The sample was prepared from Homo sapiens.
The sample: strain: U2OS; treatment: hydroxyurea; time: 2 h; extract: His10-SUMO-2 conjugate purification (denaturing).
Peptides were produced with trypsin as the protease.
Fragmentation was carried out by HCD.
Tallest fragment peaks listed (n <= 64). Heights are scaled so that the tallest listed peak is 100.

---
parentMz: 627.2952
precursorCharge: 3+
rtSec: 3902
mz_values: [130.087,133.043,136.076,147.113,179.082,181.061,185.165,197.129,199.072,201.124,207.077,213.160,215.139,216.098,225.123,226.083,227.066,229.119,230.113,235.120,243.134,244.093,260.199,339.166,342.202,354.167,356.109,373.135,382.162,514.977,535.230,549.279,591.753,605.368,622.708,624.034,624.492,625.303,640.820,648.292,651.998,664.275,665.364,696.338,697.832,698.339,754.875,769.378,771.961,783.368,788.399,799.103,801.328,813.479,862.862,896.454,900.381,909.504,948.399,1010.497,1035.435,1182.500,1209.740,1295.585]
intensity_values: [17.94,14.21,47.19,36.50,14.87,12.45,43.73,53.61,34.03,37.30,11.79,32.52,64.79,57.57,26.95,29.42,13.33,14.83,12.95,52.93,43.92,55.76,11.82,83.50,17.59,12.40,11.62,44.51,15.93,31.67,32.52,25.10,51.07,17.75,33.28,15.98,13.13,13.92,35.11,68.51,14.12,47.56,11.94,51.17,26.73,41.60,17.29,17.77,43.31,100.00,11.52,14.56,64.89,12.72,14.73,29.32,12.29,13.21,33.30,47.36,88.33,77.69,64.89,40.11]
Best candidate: NEELVIFSFHENNC[Carbamidomethyl]K [secure]
Molecular formula: C82H122N22O27S
Monoisotopic mass: 1878.8570 Da
Protein: Probable helicase senataxin (SETX, Q7Z333)
Protein positions: 871-885
Organism: Homo sapiens
Precursor neutral mass: 1878.864 Da
What each peak is:
y1-NH3: 130.087
C(cam) immonium: 133.043
y1: 147.113
a2: 216.098
b2-H2O: 226.083
b2-NH3: 227.066
b2: 244.093
int ELV: 342.202
b3-NH3: 356.109
b3: 373.135
y4: 535.230
y9++: 591.753
y10++: 648.292
y5: 664.275
y11++: 697.832
y11++ iso1: 698.339
y6: 801.328
y7: 948.399
y8: 1035.435
y9: 1182.500
y10: 1295.585